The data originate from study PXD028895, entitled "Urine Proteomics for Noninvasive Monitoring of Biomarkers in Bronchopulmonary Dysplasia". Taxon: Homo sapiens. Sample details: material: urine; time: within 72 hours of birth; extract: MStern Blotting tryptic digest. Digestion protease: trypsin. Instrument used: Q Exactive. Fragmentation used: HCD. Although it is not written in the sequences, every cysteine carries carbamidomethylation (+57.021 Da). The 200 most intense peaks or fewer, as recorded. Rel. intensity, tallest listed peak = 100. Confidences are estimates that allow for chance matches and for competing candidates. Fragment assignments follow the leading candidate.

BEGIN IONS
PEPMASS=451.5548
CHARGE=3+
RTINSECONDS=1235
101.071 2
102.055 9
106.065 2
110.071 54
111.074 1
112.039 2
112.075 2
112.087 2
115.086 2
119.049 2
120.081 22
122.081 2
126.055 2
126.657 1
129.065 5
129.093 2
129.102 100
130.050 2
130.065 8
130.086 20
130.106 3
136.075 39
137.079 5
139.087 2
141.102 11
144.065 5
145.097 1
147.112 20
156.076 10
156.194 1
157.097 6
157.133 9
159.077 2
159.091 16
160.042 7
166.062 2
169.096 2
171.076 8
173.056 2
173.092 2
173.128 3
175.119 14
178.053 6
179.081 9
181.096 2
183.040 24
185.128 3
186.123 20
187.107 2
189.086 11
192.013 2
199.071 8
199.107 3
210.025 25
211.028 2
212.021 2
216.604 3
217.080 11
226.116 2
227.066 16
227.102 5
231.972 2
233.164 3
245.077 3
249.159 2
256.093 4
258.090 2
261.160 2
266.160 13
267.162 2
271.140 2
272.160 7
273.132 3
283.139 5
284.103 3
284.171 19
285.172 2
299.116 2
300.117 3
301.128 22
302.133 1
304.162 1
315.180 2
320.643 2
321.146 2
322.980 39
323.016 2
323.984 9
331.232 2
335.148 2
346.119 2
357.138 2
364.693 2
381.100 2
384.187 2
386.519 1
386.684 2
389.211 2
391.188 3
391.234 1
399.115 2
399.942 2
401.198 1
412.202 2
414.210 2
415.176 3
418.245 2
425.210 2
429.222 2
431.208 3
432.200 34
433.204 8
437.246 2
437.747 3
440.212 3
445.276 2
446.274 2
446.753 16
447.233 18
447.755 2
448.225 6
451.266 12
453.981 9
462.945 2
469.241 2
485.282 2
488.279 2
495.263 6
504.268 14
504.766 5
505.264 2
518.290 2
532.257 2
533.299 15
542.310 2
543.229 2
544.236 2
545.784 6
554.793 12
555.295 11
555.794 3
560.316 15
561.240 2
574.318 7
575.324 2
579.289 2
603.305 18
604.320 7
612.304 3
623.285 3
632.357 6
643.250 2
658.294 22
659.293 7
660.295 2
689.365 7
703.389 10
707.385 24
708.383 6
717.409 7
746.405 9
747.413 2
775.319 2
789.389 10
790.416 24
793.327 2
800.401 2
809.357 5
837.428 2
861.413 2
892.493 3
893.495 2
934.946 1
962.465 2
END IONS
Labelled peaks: a1+ at 102.055, imm. H at 110.071, imm. H isotope at 111.074, imm. F at 120.081, y1-H2O+ at 129.102, b1+ at 130.050, y1-NH3+ at 130.086, imm. Y at 136.075, imm. Y isotope at 137.079, y1+ at 147.112, a2+ at 217.080, b2-H2O+ at 227.066, b2+ at 245.077, y2-H2O+ at 266.160, y2-H2O+ isotope at 267.162, y2+ at 284.171, y2+ isotope at 285.172, b3+ at 346.119, int. LYH at 414.210, y6++ at 418.245, y3-H2O+ at 429.222, int. GKFL at 446.274, y7++ at 446.753, y3+ at 447.233, y8-H2O++ at 495.263, y8++ at 504.268, y8++ isotope at 504.766, y8++ 2nd isotope at 505.264, y4-H2O+ at 542.310, y9-H2O++ at 545.784, y9++ at 554.793, y9++ isotope at 555.295, y9++ 2nd isotope at 555.794, y4+ at 560.316, y10-H2O++ at 603.305, y10++ at 612.304, y5+ at 707.385, y5+ isotope at 708.383, b7-H2O+ at 775.319, b7+ at 793.327, y7+ at 892.493, y7+ isotope at 893.495
Ranked matches:
* (fo)-TDTDGKFLYHK [highly likely]
Mods: formylation on the N-terminus
Intensity explained: 43%
Protein match: Protein AMBP (AMBP, P02760)
Protein's organism: Homo sapiens
Measured neutral mass: 1351.643 Da